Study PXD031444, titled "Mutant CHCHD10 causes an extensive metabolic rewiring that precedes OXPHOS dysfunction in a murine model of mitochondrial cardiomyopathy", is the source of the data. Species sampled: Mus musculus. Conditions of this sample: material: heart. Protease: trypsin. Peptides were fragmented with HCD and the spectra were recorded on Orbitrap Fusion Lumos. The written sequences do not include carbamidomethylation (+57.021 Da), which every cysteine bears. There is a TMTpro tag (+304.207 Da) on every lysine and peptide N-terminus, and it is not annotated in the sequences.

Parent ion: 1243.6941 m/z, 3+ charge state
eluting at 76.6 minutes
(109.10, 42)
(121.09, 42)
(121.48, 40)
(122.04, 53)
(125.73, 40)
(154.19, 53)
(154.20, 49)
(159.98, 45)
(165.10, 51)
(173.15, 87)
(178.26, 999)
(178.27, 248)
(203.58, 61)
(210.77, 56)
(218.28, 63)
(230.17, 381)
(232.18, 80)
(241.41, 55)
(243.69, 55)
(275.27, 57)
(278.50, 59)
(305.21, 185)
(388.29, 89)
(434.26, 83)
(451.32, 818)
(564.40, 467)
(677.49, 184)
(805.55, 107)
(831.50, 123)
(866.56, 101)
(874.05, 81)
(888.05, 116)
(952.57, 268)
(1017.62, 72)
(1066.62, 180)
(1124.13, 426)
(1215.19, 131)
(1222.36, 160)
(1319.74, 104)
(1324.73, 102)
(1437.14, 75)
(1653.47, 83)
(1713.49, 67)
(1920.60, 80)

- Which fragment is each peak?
  y1 +K at 451.32, y2 +I at 564.40, y3 +I at 677.49, y4 +Q at 805.55, b1 +E at 434.26, b2 +K at 866.56, b6 2+ at 831.50, b7 2+ +L at 888.05, b8 2+ +E at 952.57, b10 2+ +LD at 1066.62, b11 2+ +D at 1124.13, b15 2+ at 1324.73, b13-H2O 2+ at 1215.19, cleaved tag at 305.21

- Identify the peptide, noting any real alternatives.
  EKSEFKLELDDVTSNM[+15.9949]EQIIK
Confidence: 99%